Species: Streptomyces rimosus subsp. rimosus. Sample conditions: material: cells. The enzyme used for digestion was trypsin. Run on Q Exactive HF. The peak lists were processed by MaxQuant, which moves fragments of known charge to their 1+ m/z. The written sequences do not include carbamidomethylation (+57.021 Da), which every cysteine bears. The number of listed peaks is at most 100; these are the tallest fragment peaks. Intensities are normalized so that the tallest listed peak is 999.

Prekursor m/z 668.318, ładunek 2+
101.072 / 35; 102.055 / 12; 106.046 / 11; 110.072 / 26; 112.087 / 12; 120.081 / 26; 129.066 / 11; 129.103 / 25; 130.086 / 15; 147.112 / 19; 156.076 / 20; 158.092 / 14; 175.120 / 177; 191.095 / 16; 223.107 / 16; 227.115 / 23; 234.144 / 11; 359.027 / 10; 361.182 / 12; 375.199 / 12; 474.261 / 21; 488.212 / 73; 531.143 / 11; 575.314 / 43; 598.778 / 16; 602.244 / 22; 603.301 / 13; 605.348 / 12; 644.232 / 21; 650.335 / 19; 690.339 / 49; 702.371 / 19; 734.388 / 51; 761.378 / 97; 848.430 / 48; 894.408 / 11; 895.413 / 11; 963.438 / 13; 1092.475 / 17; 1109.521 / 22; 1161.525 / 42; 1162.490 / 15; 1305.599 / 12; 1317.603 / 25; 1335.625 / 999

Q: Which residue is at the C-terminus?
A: Arginine, i.e. R.

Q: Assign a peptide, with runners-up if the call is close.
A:
#1 SREDNPYLADR (prob. 99%)

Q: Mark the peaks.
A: 102.055 (imm(E)), 112.087 (imm(R-NH3)), 158.092 (y1-NH3), 175.120 (y1), 227.115 (b2-NH3), 361.182 (y3), 474.261 (y4), 488.212 (b4), 602.244 (b5), 734.388 (y6), 848.430 (y7), 963.438 (y8), 1092.475 (y9), 1161.525 (b10), 1335.625 (p)